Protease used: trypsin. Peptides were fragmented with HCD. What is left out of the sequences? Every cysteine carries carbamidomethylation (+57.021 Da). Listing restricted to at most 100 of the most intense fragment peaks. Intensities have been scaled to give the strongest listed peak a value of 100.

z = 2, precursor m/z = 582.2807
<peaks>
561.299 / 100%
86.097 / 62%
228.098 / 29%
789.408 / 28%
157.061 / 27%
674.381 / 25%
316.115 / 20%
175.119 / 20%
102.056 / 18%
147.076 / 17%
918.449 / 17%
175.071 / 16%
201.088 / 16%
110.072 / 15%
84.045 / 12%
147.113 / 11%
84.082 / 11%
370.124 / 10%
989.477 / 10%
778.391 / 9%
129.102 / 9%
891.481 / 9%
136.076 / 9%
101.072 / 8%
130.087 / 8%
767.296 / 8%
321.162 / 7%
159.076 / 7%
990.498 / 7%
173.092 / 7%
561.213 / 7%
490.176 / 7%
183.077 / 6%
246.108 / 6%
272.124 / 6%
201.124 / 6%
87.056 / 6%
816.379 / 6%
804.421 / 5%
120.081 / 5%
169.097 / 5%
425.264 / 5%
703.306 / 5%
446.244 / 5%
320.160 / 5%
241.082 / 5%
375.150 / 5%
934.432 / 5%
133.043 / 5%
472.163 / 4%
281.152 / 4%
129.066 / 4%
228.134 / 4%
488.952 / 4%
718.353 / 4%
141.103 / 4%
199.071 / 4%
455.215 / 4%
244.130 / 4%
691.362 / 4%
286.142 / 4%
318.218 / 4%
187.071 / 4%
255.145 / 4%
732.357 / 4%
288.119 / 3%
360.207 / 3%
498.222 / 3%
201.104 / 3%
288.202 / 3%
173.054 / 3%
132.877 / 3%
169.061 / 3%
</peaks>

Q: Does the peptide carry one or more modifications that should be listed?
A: No, none to report.

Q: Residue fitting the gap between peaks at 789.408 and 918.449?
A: Gap: 129.041 | Match: glutamate (E) | Residue mass: 129.043

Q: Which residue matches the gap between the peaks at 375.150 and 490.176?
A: Gap: 115.026 | Match: aspartate (D) | Residue mass: 115.027

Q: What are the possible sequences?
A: SSAEDLPTTSR - confident, 99%

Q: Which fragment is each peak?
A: {"immonium E-H2O": 84.045, "immonium L/I": 86.097, "immonium E": 102.056, "a2": 147.076, "b2-H2O": 157.061, "internal SA": 159.076, "internal AE-CO": 173.092, "b2": 175.071, "y1": 175.119, "internal AE-H2O": 183.077, "internal AE": 201.088, "b3-H2O": 228.098, "b3": 246.108, "y5(2+)": 281.152, "internal SAE": 288.119, "internal AED": 316.115, "b4": 375.150, "internal EDLP": 455.215, "b5-H2O": 472.163, "b5": 490.176, "y5": 561.299, "y6": 674.381, "y7": 789.408, "y8": 918.449}
Probably co-isolated: DGVLSEHHIR/2 at m/z 581.80, with b2 173.054, b3 272.124, y2 288.202, y3 425.264, y5 691.362, y6 778.391, y7 891.481